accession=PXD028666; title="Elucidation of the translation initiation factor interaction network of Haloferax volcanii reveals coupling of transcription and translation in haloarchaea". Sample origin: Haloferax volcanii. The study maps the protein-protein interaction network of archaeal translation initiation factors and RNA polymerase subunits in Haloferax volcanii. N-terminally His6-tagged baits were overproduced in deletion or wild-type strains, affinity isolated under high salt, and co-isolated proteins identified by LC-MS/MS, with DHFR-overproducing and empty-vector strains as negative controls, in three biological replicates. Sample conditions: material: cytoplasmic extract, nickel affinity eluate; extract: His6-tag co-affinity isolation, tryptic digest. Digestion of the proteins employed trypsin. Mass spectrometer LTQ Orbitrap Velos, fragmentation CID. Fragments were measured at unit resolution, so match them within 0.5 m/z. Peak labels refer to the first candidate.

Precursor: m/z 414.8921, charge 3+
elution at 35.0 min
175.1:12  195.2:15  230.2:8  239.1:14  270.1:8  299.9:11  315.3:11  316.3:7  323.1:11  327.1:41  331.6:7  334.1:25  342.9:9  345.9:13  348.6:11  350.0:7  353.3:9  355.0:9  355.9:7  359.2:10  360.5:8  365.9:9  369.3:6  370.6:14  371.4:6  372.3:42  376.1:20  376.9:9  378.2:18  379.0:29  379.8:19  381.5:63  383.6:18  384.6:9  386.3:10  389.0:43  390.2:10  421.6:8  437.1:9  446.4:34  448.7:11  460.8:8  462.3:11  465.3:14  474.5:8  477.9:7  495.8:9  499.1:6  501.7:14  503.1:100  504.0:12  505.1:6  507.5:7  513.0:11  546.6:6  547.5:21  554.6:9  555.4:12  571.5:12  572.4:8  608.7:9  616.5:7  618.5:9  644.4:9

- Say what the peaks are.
  175.1 y_1 | 239.1 b_2 | 381.5 y_10^3+ | 389.0 y_7^2+ | 446.4 y_8^2+ | 503.1 y_9^2+ | 547.5 y_4 | 571.5 y_10^2+ | 618.5 y_5

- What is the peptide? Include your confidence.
  - THLDSAAMKLR | 0.99

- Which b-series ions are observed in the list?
  b2.

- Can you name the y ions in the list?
  y1, y4, y5, y7, y8, y9 and y10.

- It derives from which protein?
  DUF2064 domain-containing protein (JK351_05125, A0A8T5BY75), residues 135 to 145 (not unique: other genes encoding it, 1).